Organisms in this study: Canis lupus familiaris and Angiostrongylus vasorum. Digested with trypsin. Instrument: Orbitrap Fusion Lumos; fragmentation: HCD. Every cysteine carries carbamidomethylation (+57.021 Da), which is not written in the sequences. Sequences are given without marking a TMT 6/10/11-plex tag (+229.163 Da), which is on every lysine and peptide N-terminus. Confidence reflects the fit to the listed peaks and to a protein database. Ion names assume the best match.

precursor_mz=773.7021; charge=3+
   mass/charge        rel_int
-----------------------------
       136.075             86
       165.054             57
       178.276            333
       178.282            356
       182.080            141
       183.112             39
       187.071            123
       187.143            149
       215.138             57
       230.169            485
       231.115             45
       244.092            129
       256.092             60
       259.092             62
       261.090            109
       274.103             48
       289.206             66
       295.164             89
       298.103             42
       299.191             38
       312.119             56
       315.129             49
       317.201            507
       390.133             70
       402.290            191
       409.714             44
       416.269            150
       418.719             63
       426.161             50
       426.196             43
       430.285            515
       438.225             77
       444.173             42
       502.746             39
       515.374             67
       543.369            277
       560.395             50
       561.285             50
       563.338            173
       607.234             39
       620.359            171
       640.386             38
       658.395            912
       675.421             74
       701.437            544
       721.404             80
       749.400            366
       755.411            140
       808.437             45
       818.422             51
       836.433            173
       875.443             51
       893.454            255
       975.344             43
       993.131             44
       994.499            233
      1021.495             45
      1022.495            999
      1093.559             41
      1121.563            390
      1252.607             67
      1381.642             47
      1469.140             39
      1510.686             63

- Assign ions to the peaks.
  immonium Y	136.08
y(1)	182.08
cleaved tag	230.17
int. GES-H2O	256.09
int. GES	274.10
a(1)	289.21
y(2)	295.16
int. ADQ	315.13
b(1)	317.20
int. MEE	390.13
b(2)	416.27
int. EADQ	444.17
b(3)	563.34
b(4)	620.36
a(5)	721.40
b(5)	749.40
a(6)	808.44
b(6)-H2O	818.42
b(6)	836.43
b(7)-H2O	875.44
b(7)	893.45
a(8)	994.50
b(8)	1022.50
b(9)	1121.56
b(10)	1252.61
b(11)	1381.64
b(12)	1510.69

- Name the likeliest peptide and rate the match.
  SVFGESGEVMEEADQVTLY, 99%

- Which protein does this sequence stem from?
  Inter-alpha-trypsin inhibitor heavy chain 2 (ITIH2, A0A8C0LRI0, Canis lupus), residues 55 to 73; number of other genes with the same peptide: 1.

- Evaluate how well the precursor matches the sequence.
  The deviation from the calculated m/z of 773.7015 is +0.8 ppm.

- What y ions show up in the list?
  y1 and y2.

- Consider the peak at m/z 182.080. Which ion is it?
  At m/z 182.080: y(1), corresponding to the last residue (Y), charge 1+.